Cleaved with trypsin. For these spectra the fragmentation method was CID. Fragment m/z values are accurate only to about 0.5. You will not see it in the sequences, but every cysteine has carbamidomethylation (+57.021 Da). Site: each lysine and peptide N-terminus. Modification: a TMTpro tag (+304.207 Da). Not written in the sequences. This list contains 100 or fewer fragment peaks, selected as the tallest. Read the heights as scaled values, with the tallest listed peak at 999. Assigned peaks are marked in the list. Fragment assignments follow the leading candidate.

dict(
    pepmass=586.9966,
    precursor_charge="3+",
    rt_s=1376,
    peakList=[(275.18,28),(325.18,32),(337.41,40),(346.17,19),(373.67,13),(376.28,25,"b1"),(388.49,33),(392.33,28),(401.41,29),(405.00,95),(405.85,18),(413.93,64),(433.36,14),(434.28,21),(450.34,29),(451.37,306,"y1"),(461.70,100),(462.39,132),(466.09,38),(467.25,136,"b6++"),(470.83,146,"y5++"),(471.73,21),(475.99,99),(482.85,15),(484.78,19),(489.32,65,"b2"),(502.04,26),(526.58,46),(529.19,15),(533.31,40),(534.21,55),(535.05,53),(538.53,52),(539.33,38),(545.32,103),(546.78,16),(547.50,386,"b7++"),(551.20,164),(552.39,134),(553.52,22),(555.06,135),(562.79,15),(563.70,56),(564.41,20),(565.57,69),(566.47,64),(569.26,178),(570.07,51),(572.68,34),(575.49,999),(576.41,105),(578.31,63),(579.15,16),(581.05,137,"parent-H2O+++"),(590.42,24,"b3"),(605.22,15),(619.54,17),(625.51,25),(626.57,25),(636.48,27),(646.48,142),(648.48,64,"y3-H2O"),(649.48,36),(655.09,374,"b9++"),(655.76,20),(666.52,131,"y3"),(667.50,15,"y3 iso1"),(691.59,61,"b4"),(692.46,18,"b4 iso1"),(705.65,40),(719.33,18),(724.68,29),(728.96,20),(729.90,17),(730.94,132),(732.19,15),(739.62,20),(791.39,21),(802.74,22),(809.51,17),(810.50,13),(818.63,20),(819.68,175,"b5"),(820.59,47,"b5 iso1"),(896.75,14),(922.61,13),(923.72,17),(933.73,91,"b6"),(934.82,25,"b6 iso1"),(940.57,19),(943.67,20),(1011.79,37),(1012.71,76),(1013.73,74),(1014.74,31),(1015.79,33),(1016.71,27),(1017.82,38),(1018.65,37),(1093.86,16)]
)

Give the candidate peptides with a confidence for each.
AITTQNCNTK [0.99]